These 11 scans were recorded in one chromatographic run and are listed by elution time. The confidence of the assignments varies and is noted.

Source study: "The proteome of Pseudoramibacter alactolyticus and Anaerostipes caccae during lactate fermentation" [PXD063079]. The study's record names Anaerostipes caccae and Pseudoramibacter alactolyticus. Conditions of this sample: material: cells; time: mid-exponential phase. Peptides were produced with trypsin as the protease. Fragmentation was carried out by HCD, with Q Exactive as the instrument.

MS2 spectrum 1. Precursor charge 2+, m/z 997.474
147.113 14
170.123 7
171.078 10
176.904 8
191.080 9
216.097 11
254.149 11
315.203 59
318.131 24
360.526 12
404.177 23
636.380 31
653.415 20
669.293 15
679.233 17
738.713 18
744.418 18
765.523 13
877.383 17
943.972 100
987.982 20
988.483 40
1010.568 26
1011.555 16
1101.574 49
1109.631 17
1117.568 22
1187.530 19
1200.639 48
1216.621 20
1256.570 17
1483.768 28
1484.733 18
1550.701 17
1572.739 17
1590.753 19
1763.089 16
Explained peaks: none made
Possible identities: no peptide assigned

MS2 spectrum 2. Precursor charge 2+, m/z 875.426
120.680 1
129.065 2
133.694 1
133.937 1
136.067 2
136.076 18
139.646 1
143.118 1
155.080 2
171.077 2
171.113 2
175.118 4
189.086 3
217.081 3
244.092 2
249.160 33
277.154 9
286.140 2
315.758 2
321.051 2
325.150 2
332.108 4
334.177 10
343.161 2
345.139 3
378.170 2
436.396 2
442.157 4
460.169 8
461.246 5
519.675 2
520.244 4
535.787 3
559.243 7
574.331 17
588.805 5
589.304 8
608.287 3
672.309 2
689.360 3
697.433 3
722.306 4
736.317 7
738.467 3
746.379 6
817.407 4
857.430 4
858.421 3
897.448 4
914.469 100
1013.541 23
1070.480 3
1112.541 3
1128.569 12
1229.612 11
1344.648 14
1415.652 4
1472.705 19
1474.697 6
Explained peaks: none made
Possible identities: not identified
A peptide near this m/z would explain some peaks: YIGADTDVPAGDIGTGAR [z=2] - y1 175.12, b2 277.15, b3 334.18, y5 461.25, b5 520.24, y6 574.33, y7 689.36, b7 736.32, y8 746.38, y10 914.47, y11 1013.54, y12 1128.57, y13 1229.61, y14 1344.65, y16 1472.71

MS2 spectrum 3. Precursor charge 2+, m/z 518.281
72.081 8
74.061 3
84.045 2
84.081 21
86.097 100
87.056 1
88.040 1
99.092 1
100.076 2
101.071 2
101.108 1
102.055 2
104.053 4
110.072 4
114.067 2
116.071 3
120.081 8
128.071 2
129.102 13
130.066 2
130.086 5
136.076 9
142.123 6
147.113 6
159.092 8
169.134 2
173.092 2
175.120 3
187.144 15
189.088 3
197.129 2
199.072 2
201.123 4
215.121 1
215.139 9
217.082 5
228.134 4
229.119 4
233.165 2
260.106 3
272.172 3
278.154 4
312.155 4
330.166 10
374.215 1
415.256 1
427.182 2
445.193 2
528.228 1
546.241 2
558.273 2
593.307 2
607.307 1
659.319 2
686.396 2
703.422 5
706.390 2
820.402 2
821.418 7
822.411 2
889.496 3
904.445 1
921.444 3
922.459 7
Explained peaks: [(74.06, "imm(T)"), (86.10, "imm(L/I)"), (88.04, "imm(D)"), (104.05, "imm(M)"), (175.12, "y1"), (187.14, "a2"), (189.09, "int. TD-CO"), (197.13, "b2-H2O"), (199.07, "int. TD-H2O"), (215.14, "b2"), (217.08, "int. TD"), (312.16, "b3-H2O"), (330.17, "b3"), (706.39, "y6"), (821.42, "y7"), (922.46, "y8")]
Possible identities:
#1 ITDM[+15.9949]GTILR (45%)

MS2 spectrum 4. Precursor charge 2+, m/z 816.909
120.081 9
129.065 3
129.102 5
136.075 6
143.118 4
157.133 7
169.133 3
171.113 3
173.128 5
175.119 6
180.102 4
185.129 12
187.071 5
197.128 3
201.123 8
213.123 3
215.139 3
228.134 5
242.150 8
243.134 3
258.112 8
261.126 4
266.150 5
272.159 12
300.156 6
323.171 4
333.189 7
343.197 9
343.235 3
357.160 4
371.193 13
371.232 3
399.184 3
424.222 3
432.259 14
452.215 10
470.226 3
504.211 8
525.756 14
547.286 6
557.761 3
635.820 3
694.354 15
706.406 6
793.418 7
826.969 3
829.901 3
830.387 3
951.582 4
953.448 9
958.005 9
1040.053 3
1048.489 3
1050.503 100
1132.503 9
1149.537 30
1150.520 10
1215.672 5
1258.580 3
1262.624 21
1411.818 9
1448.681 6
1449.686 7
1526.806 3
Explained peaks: none made
Possible identities: not identified

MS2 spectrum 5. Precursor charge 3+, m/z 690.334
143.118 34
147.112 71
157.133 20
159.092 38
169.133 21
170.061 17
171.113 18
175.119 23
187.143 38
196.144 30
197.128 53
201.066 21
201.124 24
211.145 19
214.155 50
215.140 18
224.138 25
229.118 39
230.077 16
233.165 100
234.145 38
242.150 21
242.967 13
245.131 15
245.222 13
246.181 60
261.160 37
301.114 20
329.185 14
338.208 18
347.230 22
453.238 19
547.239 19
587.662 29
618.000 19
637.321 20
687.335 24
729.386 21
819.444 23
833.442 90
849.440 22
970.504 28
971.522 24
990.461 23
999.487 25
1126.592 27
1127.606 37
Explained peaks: none made
Possible identities: no confident match

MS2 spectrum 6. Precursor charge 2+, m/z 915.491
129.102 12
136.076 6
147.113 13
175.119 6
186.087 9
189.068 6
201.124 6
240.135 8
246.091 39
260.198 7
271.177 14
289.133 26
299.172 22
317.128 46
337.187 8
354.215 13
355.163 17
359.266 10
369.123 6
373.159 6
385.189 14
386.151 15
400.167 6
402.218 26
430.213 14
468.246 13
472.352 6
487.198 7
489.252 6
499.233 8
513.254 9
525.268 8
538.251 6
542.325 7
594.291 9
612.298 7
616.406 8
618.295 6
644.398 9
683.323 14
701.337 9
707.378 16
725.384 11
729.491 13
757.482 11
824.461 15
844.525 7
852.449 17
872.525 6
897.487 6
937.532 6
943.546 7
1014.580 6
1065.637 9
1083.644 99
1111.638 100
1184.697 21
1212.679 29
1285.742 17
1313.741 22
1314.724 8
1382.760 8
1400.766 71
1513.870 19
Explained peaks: none made
Possible identities: not identified

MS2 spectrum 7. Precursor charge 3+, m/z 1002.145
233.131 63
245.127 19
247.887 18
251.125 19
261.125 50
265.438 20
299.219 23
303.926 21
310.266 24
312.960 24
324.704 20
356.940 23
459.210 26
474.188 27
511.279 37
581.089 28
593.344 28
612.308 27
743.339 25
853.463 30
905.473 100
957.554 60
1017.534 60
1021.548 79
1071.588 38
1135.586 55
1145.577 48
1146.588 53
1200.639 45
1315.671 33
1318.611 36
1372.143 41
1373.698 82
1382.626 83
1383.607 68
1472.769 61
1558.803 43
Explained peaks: [(511.28, "y9²⁺"), (593.34, "y5"), (853.46, "y7"), (957.55, "y9-CH4SO"), (1021.55, "y9"), (1135.59, "y10"), (1200.64, "y11-CH4SO"), (1318.61, "b12-CH4SO"), (1382.63, "b12"), (1558.80, "y14-CH4SO")]
Possible identities:
#1 GFQDGREM[+15.9949]FLNAPFNENPAM[+15.9949]LYAAIR (60%)

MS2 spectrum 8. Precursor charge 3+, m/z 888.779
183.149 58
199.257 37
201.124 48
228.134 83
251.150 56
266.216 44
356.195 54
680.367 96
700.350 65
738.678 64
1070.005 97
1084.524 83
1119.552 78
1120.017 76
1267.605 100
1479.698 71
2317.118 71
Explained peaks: [(201.12, "y2-NH3"), (228.13, "b2"), (251.15, "int. HL"), (356.20, "b3"), (680.37, "y6"), (1070.01, "y18²⁺"), (1119.55, "y19²⁺"), (1267.61, "y11")]
Possible identities:
#1 LNQAVSYIEEHLTEEIDYGELAK (90%)
Matched intensity: 52%
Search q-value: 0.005
Species: Anaerostipes caccae

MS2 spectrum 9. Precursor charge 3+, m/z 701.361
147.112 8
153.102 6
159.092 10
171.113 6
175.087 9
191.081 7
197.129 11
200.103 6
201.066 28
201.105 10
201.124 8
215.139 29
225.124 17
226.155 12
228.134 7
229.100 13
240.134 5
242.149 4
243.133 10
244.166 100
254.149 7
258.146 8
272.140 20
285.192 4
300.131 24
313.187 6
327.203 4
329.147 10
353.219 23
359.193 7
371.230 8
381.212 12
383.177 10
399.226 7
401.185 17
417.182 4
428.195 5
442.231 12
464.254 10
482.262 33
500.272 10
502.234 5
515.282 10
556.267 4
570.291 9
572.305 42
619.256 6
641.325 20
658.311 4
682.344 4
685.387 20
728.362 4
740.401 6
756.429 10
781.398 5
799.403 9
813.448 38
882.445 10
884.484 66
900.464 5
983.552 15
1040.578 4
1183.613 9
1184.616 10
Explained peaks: none made
Possible identities: not identified

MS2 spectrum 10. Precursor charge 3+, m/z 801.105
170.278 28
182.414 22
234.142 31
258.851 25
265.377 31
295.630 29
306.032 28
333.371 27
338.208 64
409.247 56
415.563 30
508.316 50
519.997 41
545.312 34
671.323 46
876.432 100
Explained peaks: [(338.21, "b3"), (409.25, "b4"), (508.32, "b5"), (876.43, "y8")]
Possible identities:
#1 [-17.0265]-QILAVLKEYGINSIEEAAEVTK (60%)

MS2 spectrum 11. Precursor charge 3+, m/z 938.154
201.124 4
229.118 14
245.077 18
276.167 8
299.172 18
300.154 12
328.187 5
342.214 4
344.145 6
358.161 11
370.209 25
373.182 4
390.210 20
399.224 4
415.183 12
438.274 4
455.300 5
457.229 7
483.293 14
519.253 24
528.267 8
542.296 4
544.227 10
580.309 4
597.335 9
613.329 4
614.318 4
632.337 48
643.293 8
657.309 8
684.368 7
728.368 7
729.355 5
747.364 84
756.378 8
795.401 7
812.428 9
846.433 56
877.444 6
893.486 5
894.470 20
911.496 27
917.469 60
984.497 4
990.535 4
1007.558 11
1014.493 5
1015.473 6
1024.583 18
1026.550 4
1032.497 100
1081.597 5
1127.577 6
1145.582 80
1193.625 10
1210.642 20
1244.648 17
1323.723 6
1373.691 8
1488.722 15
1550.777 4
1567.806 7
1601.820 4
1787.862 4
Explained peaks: none made
Possible identities: not identified